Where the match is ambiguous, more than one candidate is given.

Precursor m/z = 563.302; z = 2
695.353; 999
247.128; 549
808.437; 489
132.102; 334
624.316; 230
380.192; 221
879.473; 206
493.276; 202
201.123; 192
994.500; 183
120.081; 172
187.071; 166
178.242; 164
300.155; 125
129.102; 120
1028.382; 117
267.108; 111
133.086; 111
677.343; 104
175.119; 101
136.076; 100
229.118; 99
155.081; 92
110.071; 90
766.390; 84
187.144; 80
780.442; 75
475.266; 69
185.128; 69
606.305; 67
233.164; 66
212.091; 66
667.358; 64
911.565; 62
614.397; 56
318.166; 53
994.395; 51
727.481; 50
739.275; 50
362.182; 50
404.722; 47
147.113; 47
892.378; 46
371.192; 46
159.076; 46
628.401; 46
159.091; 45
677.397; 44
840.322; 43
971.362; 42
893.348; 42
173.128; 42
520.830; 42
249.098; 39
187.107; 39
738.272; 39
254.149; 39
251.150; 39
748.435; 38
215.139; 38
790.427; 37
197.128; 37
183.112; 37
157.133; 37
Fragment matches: 132.10 [y1 +L] | 247.13 [y2 +D] | 318.17 [y3 +A] | 267.11 [b2 +EH] | 380.19 [b3 +L] | 493.28 [b4 +L] | 624.32 [b5 +M] | 695.35 [b6 +A] | 808.44 [b7 +L] | 404.72 [b7(2+)] | 879.47 [b8 +A] | 994.50 [b9 +D] | 229.12 [y2-18] | 300.16 [y3-18] | 249.10 [b2-18] | 362.18 [b3-18] | 475.27 [b4-18] | 606.31 [b5-18] | 677.34 [b6-18] | 790.43 [b7-18] | 667.36 [a6] | 780.44 [a7] | 157.13 [int(AL-28)] | 159.08 [int(AD-28)] | 185.13 [int(AL)] | 187.07 [int(AD)] | 251.15 [int(HL)] | 371.19 [int(ALAD)] | 110.07 [imm(H)]
Plausible peptides:
1. EHLLMALADL - 0.99
Modifications: none
Chemical formula: C50H84N12O15S
Theoretical neutral mass: 1124.5900 Da
Explained intensity: 67%
Backbone bonds with an ion: 8 of 9
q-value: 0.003
Taxon: Homo sapiens
Specificity: one end was not made by the enzyme
Order not fixed by the main ion series: E1-H2

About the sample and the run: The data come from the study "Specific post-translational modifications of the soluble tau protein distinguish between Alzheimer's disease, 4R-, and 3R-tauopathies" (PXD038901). The sample was taken from Homo sapiens. Sample details: material: post mortem brain cortex. Digestion of the proteins employed trypsin. Tandem mass spectra were obtained on Orbitrap Fusion Lumos by means of HCD fragmentation.